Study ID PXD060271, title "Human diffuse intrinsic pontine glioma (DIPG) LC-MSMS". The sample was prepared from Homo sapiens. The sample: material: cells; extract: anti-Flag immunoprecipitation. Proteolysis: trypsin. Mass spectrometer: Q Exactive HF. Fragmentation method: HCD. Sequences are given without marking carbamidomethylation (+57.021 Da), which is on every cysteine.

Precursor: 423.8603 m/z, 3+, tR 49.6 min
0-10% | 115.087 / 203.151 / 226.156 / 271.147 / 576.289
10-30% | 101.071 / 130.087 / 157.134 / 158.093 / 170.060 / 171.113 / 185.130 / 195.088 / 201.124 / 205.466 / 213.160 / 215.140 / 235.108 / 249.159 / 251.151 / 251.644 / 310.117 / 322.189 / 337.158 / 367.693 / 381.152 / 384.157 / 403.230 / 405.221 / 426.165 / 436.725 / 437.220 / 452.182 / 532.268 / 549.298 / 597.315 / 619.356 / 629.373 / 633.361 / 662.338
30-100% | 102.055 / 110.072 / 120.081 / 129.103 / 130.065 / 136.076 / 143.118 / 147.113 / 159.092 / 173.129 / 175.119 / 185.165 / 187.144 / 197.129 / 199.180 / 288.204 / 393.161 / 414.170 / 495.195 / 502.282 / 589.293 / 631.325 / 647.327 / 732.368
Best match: HGDANWGEDLR
Probability correct: 99%
Elemental formula: C53H76N18O19
Matched intensity: 25%
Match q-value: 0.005
Protein's organism: Homo sapiens
Termini: one end was not made by the enzyme
Fragment ions: 102.055 (imm. E), 110.072 (imm. H), 158.093 (y1-NH3), 159.092 (imm. W), 175.119 (y1), 195.088 (b2), 288.204 (y2), 310.117 (b3), 381.152 (b4), 403.230 (y3), 495.195 (b5), 532.268 (y4), 589.293 (y5)